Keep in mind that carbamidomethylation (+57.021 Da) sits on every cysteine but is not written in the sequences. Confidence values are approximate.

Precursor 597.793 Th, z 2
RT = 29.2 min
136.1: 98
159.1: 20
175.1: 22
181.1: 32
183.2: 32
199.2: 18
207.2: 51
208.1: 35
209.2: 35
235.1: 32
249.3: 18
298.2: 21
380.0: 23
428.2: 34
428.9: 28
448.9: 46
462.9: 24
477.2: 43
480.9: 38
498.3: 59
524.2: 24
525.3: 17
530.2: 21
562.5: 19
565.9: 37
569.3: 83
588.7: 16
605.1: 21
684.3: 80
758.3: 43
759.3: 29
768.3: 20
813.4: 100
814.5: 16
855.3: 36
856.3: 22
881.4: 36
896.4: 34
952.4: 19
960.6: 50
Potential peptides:
#1 AYM[Oxidation]EDAPLLR - 99%
Modified residues: oxidation on M3; Elemental formula: C52H83N13O17S; Matched intensity: 46%; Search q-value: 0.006; From protein: Tuberin (TSC2, P49815); Residues: 284-293; Organism: Homo sapiens; Measured neutral mass: 1193.571 Da
Fragment assignments: imm(Y) (136.1), y1 (175.1), a2 (207.2), b2 (235.1), y8²⁺ (480.9), y4 (498.3), y9²⁺ (562.5), y5 (569.3), prec-H2O²⁺ (588.7), y6 (684.3), y7 (813.4), y7 isotope (814.5), y8 (960.6)

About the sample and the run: Species listed for the study: Homo sapiens and Human coronavirus OC43. Sample details: strain: HEK293; material: cells. The proteins were cleaved with trypsin. These are HCD spectra acquired on Orbitrap Fusion Lumos. Fragment m/z values are accurate only to about 0.5.